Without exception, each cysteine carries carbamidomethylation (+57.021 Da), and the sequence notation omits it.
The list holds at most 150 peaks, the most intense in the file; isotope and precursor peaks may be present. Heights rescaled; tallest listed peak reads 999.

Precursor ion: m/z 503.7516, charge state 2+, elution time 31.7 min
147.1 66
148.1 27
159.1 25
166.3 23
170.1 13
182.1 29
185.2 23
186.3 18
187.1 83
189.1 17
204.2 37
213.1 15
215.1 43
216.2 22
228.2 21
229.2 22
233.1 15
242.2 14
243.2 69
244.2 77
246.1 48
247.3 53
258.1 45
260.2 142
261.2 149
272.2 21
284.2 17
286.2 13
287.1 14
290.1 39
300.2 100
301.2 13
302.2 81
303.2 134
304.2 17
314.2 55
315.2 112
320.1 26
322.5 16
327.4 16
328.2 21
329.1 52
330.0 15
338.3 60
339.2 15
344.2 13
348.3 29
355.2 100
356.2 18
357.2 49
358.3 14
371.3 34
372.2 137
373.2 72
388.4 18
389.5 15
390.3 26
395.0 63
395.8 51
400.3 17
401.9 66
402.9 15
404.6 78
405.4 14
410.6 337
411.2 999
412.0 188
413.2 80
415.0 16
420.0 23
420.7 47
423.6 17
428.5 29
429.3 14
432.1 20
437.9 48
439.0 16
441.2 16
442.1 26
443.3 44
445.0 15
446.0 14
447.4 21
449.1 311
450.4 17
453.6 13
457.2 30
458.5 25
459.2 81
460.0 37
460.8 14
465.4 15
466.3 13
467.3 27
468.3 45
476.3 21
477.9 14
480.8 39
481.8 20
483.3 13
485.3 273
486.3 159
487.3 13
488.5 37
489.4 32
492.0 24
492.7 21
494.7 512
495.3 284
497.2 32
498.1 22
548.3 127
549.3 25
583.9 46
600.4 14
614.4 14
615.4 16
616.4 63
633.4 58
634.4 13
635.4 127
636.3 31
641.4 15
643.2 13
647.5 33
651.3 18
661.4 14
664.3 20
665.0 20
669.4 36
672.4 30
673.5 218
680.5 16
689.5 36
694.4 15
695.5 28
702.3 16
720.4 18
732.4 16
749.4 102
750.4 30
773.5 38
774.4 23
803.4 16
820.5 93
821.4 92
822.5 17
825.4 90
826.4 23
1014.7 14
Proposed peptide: DAANSPIRY (confidence 99%)
Modifications: none; Monoisotopic mass: 1005.4880 Da; Precursor error: +0.7 ppm; Share of listed intensity explained: 25%; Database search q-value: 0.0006; Termini: one end was not made by the enzyme; Order taken from the database: D1-A2, P6-I7
Peak assignments:
159.1 → a2
182.1 → y1
187.1 → b2
258.1 → b3
338.3 → y2
372.2 → b4
410.6 → y7²⁺
413.2 → b8²⁺
442.1 → b5-NH3
459.2 → b5
494.7 → parent-H2O²⁺
548.3 → y4
549.3 → y4 13C
635.4 → y5
636.3 → y5 13C
669.4 → b7
749.4 → y6
750.4 → y6 13C
820.5 → y7
825.4 → b8
826.4 → b8 13C

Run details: Biological source: Homo sapiens. Conditions of this sample: method: Orbitrap Fusion Lumos, chymotrypsin digest, CID. Proteins were subjected to digestion with chymotrypsin. Fragmentation used: CID. Fragment tolerance: 0.5 m/z.